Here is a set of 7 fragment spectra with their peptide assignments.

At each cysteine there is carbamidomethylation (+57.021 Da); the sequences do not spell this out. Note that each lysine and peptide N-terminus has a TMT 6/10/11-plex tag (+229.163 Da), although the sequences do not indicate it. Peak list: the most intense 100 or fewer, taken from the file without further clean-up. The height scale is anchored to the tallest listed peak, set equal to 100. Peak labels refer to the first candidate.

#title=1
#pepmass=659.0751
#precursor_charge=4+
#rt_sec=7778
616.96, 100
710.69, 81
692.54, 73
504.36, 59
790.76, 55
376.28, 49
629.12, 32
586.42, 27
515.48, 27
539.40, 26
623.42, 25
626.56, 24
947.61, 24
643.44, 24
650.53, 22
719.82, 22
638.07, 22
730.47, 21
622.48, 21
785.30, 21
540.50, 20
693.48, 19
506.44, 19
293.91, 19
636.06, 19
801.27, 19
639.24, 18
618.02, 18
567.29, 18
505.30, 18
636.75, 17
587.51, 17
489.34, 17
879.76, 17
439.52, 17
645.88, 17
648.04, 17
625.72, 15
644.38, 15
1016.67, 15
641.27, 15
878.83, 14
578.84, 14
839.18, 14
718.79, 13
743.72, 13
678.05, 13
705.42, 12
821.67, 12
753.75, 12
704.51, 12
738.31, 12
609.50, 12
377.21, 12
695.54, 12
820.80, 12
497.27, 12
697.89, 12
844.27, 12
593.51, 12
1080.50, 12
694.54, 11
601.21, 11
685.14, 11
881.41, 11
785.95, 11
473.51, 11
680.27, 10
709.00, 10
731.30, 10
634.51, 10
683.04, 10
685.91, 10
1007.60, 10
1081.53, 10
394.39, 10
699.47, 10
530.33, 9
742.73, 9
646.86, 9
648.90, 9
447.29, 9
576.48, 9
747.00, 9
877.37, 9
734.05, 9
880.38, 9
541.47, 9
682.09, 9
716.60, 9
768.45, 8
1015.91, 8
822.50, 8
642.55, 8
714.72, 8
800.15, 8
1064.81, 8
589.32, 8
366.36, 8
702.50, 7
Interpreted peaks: y1 +K at 376.28; y2 +Q at 504.36; y9 2+ at 692.54; b15 2+ at 1015.91; b9-H2O 2+ at 616.96; y1 isotope at 377.21; y2 isotope at 505.30
Best candidate: NFQCVDASVLNYDCDVQK
ID confidence: near certain, 99%
Elemental formula: C107[13C]8H179N27[15N]2O37S2 | Mass error: +1.7 ppm | Share of listed intensity explained: 18% | Cleavages seen: 4 of 17

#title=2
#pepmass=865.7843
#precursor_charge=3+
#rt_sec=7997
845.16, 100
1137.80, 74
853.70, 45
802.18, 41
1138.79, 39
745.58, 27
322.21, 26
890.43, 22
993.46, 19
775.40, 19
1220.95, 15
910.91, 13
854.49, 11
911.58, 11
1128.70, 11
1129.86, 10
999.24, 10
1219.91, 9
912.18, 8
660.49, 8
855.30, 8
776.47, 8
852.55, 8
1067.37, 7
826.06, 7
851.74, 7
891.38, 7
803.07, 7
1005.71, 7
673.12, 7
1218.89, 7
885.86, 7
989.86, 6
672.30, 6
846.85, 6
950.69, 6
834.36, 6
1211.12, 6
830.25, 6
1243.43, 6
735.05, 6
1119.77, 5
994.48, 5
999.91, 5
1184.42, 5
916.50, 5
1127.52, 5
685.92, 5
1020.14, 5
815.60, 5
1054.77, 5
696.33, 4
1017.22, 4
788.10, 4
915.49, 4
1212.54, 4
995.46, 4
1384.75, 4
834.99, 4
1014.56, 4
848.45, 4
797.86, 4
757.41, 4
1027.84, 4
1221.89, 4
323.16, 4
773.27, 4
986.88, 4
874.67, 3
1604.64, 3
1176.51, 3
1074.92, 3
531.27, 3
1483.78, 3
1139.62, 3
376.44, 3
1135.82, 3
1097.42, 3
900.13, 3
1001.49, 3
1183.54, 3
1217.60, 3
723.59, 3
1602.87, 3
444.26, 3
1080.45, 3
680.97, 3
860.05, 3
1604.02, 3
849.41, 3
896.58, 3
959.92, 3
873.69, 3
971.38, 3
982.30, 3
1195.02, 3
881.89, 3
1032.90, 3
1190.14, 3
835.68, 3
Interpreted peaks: y2 +FR at 322.21; y5 +QMD at 696.33; y8 +PAE at 993.46; y12 2+ at 853.70; y13 2+ +D at 910.91; b2 +TL at 444.26; b3 +S at 531.27; b4 +E at 660.49; b5 +D at 775.40; b6 +D at 890.43; b9 2+ +LKE at 745.58; b10 +I at 1602.87; b10 2+ at 802.18; b14 2+ at 1014.56; b16 2+ +MD at 1137.80; b17 2+ +F at 1211.12; b5-H2O at 757.41; b16-H2O 2+ at 1128.70; b5 isotope at 776.47; b6 isotope at 891.38; y8 isotope at 994.48; b10 isotope at 1604.02
Best candidate: TLSEDDLKEIPAEQMDFR
ID confidence: near certain, 99%
Elemental formula: C107[13C]8H185N25[15N]2O38S | Mass error: +0.3 ppm | Share of listed intensity explained: 41% | Cleavages seen: 11 of 17

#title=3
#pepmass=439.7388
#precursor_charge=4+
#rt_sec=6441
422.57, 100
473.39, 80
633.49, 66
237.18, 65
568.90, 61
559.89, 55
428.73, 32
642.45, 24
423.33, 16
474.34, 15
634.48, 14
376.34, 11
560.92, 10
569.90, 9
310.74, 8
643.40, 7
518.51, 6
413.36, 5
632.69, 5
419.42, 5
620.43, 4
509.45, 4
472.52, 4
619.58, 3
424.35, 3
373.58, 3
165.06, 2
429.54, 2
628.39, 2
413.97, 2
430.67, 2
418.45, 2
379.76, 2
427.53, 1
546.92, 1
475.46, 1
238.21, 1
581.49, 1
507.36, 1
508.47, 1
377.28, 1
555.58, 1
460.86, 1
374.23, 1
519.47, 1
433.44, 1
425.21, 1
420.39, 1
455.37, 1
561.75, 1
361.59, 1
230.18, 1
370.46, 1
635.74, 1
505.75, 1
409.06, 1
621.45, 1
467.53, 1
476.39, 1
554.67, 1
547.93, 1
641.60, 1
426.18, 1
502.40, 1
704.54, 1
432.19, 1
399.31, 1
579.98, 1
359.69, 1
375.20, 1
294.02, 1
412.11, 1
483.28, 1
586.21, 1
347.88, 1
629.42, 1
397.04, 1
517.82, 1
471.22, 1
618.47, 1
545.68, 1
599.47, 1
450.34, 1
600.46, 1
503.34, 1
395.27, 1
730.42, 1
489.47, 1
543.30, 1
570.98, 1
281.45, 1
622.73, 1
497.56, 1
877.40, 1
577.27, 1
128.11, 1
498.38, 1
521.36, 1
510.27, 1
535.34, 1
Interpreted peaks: y1 +K at 376.34; y2 +P at 473.39; y2 2+ at 237.18; y3 +F at 620.43; y3 2+ at 310.74; b7 2+ at 518.51; b8 2+ +T at 568.90; b9 2+ +F at 642.45; b7-H2O 2+ at 509.45; b8-H2O 2+ at 559.89; b9-H2O 2+ at 633.49; y1 isotope at 377.28; y2 isotope at 474.34; y3 isotope at 621.45
Best candidate: HTMMFSATFPK
ID confidence: very likely, 90%
Elemental formula: C75[13C]8H128N16[15N]2O19S2 | Mass error: +0.4 ppm | Share of listed intensity explained: 60% | Cleavages seen: 4 of 10

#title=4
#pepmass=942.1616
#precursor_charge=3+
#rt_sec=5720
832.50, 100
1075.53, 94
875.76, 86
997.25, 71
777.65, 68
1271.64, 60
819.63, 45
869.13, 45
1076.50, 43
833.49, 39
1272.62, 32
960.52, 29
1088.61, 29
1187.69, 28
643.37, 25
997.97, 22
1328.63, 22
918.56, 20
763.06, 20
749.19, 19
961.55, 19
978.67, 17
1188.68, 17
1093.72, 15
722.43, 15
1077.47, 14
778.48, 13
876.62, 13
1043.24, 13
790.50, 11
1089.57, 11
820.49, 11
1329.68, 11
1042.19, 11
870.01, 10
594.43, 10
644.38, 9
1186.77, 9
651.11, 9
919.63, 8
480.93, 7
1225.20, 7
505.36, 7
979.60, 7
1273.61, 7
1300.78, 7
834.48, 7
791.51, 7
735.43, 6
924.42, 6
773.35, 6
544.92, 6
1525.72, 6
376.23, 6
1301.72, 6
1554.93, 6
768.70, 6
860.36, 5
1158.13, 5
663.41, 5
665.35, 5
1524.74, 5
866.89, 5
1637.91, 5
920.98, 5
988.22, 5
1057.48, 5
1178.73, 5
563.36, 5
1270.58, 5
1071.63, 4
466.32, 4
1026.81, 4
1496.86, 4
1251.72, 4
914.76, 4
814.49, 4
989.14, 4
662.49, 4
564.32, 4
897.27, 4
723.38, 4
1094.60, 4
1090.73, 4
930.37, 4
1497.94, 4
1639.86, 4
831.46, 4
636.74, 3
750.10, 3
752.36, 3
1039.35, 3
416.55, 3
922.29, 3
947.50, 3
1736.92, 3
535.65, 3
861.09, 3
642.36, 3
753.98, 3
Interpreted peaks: y1 +K at 376.23; y2 +E at 505.36; y4 +TE at 735.43; y5 +P at 832.50; y6 +Q at 960.52; y6 2+ at 480.93; y7 +Q at 1088.61; y7 2+ at 544.92; y8 +V at 1187.69; y8 2+ at 594.43; y9 +I at 1300.78; y9 2+ at 651.11; y11 +PV at 1496.86; y11 2+ at 749.19; y12 2+ +G at 777.65; y14 2+ +PV at 875.76; y17 2+ +SSQ at 1026.81; b5 at 773.35; b6 +S at 860.36; b7 +S at 947.50; b8 +Q at 1075.53; b10 +PV at 1271.64; b11 +G at 1328.63; b13 +PV at 1524.74; b13 2+ at 763.06; b14 +I at 1637.91; b14 2+ at 819.63; b15 +V at 1736.92; b15 2+ at 869.13; b17 2+ +QQ at 997.25; b21 2+ at 1225.20; y5-H2O at 814.49; y7-NH3 at 1071.63; b8-H2O at 1057.48; y5 isotope at 833.49; y6 isotope at 961.55; b8 isotope at 1076.50; y7 isotope at 1089.57; y8 isotope at 1188.68; b10 isotope at 1272.62; y9 isotope at 1301.72; b11 isotope at 1329.68; y11 isotope at 1497.94
Best candidate: GNDQESSQPVGPVIVQQPTEEK
ID confidence: near certain, 99%
Elemental formula: C115[13C]8H200N30[15N]2O43 | Mass error: -0.9 ppm | Share of listed intensity explained: 71% | Cleavages seen: 14 of 21

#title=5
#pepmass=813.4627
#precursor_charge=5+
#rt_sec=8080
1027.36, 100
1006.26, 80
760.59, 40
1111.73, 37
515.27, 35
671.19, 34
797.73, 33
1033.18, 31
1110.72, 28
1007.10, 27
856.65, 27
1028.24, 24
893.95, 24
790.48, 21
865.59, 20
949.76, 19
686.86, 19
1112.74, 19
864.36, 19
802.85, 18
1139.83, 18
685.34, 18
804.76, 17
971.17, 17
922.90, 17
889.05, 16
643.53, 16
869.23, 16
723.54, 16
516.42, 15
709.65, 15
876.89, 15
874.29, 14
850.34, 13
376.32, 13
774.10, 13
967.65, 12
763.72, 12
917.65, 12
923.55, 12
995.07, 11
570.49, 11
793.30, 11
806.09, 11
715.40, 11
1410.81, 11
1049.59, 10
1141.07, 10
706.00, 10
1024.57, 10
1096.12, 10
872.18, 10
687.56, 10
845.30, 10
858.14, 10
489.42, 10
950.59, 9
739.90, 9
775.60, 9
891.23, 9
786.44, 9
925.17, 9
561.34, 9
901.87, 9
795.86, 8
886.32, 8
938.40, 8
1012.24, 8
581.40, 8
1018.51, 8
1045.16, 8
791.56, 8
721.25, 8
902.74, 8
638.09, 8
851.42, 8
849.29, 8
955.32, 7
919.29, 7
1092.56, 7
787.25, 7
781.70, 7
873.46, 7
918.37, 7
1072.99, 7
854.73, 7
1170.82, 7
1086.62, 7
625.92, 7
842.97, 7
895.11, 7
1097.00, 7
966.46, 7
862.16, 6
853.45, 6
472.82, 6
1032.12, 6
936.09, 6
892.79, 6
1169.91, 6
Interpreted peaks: y1 +K at 376.32; y2 +I at 489.42; y4 +PG at 643.53; y5 +M[+15.9949] at 790.48; y6 +Q at 918.37; y18 2+ at 1027.36; y20 2+ +GL at 1111.73; b11 2+ at 715.40; b15 2+ at 892.79; b17 2+ +GG at 949.76; b18 2+ +L at 1006.26; b21 2+ +PGI at 1139.83; y5 isotope at 791.56
Best candidate: GSLGATGEIKGPTVGGGLPGIGVQGLEGNLQM[+15.9949]PGIK
ID confidence: very likely, 90%
Elemental formula: C170[13C]12H307N44[15N]3O54S | Mass error: +0.4 ppm | Share of listed intensity explained: 24% | Cleavages seen: 11 of 35

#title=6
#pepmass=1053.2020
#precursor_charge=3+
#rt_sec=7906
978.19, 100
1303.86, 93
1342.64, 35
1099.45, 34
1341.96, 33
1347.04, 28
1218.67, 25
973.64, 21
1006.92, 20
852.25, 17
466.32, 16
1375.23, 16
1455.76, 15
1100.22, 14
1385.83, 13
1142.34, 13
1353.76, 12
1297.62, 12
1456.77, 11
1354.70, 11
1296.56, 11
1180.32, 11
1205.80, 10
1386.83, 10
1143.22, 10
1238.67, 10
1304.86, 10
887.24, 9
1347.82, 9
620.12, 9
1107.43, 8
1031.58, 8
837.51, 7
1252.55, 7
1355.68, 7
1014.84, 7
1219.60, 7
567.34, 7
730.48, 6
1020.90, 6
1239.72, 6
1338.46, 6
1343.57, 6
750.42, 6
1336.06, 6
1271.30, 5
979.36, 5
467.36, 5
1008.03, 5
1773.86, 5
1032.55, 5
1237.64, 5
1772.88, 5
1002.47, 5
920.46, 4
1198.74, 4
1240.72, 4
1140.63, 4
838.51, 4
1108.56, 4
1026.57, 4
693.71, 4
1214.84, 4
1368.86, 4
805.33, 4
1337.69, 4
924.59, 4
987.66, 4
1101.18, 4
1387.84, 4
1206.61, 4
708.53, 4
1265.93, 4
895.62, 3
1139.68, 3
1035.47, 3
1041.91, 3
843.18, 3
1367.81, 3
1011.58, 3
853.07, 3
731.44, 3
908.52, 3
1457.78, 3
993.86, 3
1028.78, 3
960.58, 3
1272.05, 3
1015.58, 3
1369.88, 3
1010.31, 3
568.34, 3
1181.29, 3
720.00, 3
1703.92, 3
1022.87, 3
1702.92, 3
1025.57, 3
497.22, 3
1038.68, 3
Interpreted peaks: y4 at 466.32; y5 +T at 567.34; y6 +Y at 730.48; y9 +GTV at 987.66; y13 at 1385.83; y16 +PGY at 1702.92; y16 2+ at 852.25; y17 2+ +S at 895.62; y21 2+ at 1099.45; b6 at 750.42; b8 +PL at 960.58; b13 at 1455.76; b16 +PGY at 1772.88; b16 2+ at 887.24; b24 2+ at 1296.56; b25 2+ +T at 1347.04; y13-H2O at 1367.81; y19-H2O 2+ at 973.64; b23-H2O 2+ at 1205.80; y4 isotope at 467.36; y5 isotope at 568.34; y6 isotope at 731.44; y13 isotope at 1386.83; b13 isotope at 1456.77; y16 isotope at 1703.92; b16 isotope at 1773.86
Best candidate: TSSGSTPLFSSSSPGYPLTSGTVYTPPPR
ID confidence: very likely, 90%
Elemental formula: C138[13C]4H218N33[15N]O47 | Mass error: +0.7 ppm | Share of listed intensity explained: 27% | Cleavages seen: 9 of 28

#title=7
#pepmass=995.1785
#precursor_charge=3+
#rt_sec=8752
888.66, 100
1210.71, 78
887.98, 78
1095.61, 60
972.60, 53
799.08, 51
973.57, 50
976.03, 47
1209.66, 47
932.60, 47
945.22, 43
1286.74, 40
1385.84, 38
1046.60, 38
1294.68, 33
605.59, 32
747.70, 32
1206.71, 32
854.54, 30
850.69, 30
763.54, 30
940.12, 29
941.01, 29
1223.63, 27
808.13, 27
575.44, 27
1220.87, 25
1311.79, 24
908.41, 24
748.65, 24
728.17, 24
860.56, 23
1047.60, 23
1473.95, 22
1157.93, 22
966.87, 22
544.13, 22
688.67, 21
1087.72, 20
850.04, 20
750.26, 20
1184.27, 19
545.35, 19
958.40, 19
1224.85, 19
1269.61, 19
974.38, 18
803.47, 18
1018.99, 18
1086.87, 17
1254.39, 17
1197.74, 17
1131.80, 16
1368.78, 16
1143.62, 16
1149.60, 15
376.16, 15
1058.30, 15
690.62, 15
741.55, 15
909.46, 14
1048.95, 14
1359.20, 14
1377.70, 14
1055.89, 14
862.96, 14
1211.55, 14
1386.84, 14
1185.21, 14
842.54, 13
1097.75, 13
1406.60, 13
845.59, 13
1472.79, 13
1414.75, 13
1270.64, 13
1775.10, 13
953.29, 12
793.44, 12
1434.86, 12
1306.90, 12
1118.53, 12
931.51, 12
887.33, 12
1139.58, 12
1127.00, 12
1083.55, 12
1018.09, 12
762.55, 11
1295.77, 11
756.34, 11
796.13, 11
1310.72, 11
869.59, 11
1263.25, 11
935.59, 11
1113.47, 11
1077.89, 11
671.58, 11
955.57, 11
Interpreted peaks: y7 at 793.44; y8 +D at 908.41; y11 +PGF at 1209.66; y11 2+ at 605.59; y12 +T at 1310.72; y14 2+ +SN at 756.34; b5 at 845.59; b6 +S at 932.60; b7 +N at 1046.60; b8 +P at 1143.62; b11 +DTI at 1472.79; b14 +SNT at 1775.10; b14 2+ at 887.98; a3 at 575.44; y8 isotope at 909.46; b7 isotope at 1047.60
Best candidate: FLLEISNPDTISNTPGFDGYIDLGR
ID confidence: near certain, 99%
Elemental formula: C132[13C]4H208N31[15N]O43 | Mass error: -1.4 ppm | Share of listed intensity explained: 18% | Cleavages seen: 9 of 24

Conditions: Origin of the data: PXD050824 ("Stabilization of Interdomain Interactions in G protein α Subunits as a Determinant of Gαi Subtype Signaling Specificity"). Biological source: Homo sapiens. Proteins were digested with trypsin. Tandem mass spectra were obtained on Orbitrap Fusion by means of CID fragmentation. MS2 resolution: low (0.5 m/z tolerance).